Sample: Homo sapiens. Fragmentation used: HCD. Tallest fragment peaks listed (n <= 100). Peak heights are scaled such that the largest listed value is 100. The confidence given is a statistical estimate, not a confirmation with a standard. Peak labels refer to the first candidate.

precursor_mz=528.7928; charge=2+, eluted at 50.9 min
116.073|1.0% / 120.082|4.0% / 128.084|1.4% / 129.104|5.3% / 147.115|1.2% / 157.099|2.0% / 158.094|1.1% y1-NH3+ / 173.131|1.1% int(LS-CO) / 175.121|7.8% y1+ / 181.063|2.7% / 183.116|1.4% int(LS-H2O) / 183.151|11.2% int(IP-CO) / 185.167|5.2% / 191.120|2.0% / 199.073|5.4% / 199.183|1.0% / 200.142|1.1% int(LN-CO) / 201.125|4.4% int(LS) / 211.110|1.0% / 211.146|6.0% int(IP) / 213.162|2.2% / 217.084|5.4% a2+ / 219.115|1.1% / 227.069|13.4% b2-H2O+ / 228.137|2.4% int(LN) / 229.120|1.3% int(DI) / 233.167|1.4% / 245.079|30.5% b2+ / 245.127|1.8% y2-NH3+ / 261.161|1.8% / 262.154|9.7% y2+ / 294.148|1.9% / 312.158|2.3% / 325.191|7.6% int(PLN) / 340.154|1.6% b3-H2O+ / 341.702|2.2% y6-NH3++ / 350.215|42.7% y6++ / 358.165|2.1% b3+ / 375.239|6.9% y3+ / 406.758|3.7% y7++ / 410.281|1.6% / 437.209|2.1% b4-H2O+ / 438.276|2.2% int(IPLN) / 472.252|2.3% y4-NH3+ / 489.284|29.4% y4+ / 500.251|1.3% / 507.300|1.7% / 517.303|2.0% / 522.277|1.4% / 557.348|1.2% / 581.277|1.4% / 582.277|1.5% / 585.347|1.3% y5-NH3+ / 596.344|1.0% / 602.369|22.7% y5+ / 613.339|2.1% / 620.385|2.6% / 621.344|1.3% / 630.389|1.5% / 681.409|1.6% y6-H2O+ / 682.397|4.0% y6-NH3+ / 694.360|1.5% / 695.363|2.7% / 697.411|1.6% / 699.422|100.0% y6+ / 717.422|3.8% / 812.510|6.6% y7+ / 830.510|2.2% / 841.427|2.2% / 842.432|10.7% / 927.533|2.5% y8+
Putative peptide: EDIPLNLSR
Est. probability: 0.50
Also possible: EDLPLNISR - 0.50
The I/L forms fit the peaks equally well.
Neutral mass: 1055.571 Da